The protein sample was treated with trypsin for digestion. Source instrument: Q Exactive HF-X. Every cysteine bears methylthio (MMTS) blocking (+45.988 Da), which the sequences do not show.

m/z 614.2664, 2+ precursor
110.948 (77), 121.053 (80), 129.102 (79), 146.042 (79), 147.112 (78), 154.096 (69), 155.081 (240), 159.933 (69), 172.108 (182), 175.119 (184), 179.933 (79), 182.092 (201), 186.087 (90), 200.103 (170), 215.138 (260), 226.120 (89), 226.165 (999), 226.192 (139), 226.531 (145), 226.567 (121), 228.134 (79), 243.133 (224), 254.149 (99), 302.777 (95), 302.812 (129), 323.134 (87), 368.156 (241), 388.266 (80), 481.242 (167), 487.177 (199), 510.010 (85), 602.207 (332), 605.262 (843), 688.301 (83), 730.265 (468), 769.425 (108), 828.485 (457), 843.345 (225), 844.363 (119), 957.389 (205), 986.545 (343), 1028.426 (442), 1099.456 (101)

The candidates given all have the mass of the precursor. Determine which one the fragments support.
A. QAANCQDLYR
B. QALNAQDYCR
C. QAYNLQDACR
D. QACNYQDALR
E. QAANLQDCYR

Pick E, QAANLQDCYR.

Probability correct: 0.99
Peaks accounted for: 605.26 -> prec-H2O++ | 730.27 -> y5 | 1028.43 -> y8 | 602.21 -> y4 | 368.16 -> b4-NH3 | 843.35 -> y6 | 957.39 -> y7 | 182.09 -> b2-H2O | 487.18 -> y3 | 175.12 -> y1 | 172.11 -> a2 | 200.10 -> b2 | 481.24 -> b5-NH3 | 1099.46 -> y9 | 186.09 -> int(AN) | 228.13 -> int(NL)